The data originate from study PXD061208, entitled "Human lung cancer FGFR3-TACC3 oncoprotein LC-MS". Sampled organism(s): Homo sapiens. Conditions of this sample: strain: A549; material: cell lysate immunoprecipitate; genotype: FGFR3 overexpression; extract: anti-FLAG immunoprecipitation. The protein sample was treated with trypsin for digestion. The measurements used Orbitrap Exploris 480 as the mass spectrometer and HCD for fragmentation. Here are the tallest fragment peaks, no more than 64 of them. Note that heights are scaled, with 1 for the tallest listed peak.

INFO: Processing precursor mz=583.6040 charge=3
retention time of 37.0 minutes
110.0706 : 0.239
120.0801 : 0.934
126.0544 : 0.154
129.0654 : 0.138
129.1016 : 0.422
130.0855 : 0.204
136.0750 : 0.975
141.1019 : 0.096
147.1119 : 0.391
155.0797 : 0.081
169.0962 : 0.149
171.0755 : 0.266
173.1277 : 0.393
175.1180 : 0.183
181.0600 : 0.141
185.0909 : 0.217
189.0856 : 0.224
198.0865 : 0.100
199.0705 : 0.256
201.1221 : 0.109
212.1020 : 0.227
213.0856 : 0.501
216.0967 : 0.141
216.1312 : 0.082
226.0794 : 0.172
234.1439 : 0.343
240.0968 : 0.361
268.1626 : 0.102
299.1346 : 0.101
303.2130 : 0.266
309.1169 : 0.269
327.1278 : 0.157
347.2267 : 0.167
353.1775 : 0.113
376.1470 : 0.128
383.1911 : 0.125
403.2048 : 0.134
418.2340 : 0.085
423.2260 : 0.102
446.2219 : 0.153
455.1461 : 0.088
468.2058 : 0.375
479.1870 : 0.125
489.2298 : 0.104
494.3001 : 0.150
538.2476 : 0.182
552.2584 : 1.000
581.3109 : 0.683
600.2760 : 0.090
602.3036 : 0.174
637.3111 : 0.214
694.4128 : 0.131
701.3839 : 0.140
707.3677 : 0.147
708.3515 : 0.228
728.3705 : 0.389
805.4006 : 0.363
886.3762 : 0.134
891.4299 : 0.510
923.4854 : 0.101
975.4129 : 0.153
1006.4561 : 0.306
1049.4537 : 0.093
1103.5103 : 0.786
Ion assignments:
147.1119	y1 +K
303.2130	y2 +R
418.2340	y3 +D
728.3705	y5 +FY
891.4299	y6 +Y
446.2219	y6 2+
1006.4561	y7 +D
1103.5103	y8 +P
552.2584	y8 2+
129.1016	y1-H2O
130.0855	y1-NH3
199.0705	b2-H2O
327.1278	b3-H2O
189.0856	a2
173.1277	int SI-CO
185.0909	int PD-CO
198.0865	int SQ-H2O
201.1221	int SI
213.0856	int PD
216.0967	int SQ
376.1470	int PDY
489.2298	int IPDY
120.0801	immonium F
136.0750	immonium Y
Interpretation: ESQTSIPDYFYDRK
Chance of being right: 99%
Precursor mass error: -8.7 ppm; Explained intensity: 54%; Backbone bonds with an ion: 7 of 13; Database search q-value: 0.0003; Protein: Tudor domain-containing protein 3 (TDRD3, Q9H7E2); Organism: Homo sapiens; Residues the ladder does not order: E1-I6, F10-Y11